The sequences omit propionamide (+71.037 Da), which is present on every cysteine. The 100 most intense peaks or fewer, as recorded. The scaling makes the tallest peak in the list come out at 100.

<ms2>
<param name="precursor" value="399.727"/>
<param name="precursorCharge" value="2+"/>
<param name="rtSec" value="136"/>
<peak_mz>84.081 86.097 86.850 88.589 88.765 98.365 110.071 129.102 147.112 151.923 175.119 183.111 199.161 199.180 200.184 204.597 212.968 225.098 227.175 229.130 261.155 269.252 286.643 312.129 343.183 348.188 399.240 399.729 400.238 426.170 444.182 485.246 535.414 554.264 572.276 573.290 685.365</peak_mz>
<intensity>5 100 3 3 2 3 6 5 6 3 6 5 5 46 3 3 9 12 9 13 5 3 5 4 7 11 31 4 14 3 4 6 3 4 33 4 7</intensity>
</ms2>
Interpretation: IISHSNK
Confidence: almost certain, 99%
Modified residues: none
Molecular formula: C34H59N11O11
Calculated mass: 797.4396 Da
Bond coverage: 6 of 6
Measured neutral mass: 797.439 Da
Fragment ions: 147.11 = y1, 261.16 = y2, 348.19 = y3, 485.25 = y4, 572.28 = y5, 286.64 = y5^2+, 685.37 = y6, 343.18 = y6^2+, 227.18 = b2, 129.10 = y1-H2O, 554.26 = y5-H2O, 199.18 = a2, 399.73 = parent^2+, 225.10 = int. SH, 312.13 = int. SHS, 426.17 = int. SHSN, 84.08 = K-NH3 immonium, 86.10 = L/I immonium, 110.07 = H immonium, 200.18 = a2 iso1

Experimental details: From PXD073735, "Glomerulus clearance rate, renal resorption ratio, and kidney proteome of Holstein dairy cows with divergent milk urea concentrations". The sample was taken from Bos taurus. The sample: strain: German Holstein; material: kidney cortex and medulla; medium: total mixed ration, 15% crude protein. Digestion: trypsin. The instrument used was Q Exactive HF.